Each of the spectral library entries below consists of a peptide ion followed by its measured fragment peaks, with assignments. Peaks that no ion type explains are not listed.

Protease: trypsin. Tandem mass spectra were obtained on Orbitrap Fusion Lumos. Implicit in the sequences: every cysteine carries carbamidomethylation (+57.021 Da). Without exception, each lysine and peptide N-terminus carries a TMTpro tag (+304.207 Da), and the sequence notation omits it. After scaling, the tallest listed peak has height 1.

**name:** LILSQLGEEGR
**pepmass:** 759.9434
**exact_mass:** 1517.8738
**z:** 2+
Ion m/z	norm. int.	ion
175.119	0.18	y_1
232.140	0.48	y_2
305.214	0.43	whole tag
344.156	0.09	y_3-NH3
361.182	0.47	y_3
390.303	0.35	a_1
418.298	1.00	b_1
503.388	0.11	a_2
530.219	0.15	y_5-NH3
531.382	0.73	b_2
547.246	0.19	y_5
644.465	0.53	b_3
660.331	0.25	y_6
713.485	0.07	b_4-H2O
731.497	0.20	b_4
750.936	0.25	precursor-H2O 2+
771.360	0.07	y_7-NH3
788.387	0.17	y_7
841.544	0.13	b_5-H2O
858.395	0.07	y_8-NH3
859.555	0.44	b_5
875.420	0.48	y_8
972.638	0.21	b_6
988.504	0.77	y_9
1029.663	0.12	b_7
1101.587	0.97	y_10
1158.704	0.18	b_8
Chance of being right: 0.99

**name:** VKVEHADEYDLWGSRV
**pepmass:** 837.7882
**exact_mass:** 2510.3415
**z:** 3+
Ion m/z	norm. int.	ion
305.214	0.47	whole tag
404.283	0.41	b_1
418.795	0.23	b_2 2+
468.327	0.31	b_3 2+
532.850	0.40	b_4 2+
601.382	0.33	b_5 2+
694.412	0.41	b_7 2+
717.400	1.00	y_6
832.123	0.35	precursor-NH3 3+
897.982	0.47	b_10 2+
898.481	0.57	b_10 2+ isotope
995.495	0.32	y_8
1124.532	0.40	y_9
1310.580	0.23	y_11
1576.698	0.28	y_13
1577.704	0.30	y_13 isotope
Chance of being right: 0.99

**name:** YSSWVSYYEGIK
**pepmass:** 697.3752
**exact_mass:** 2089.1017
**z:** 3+
Ion m/z	norm. int.	ion
136.075	0.68	immonium Y
159.091	0.20	immonium W
223.108	0.07	int. SY-CO
251.102	0.05	int. SY
265.118	0.06	int. YE-CO
293.113	0.12	int. YE
299.138	0.10	int. YY-CO
305.214	0.07	whole tag
327.134	0.05	int. YY
350.134	0.08	int. YEG
451.320	1.00	y_1
468.277	0.14	b_1
555.309	0.14	b_2
564.403	0.20	y_2
621.425	0.72	y_3
624.331	0.16	b_3-H2O
642.341	0.53	b_3
732.457	0.10	y_4-H2O
750.467	0.37	y_4
800.425	0.15	a_4
810.409	0.09	b_4-H2O
828.420	0.67	b_4
913.531	0.17	y_5
927.488	0.28	b_5
996.509	0.59	b_6-H2O
1014.520	0.30	b_6
1076.594	0.03	y_6
1149.590	0.04	a_7
1159.573	0.13	b_7-H2O
1163.627	0.04	y_7
1177.582	0.07	b_7
Chance of being right: 0.99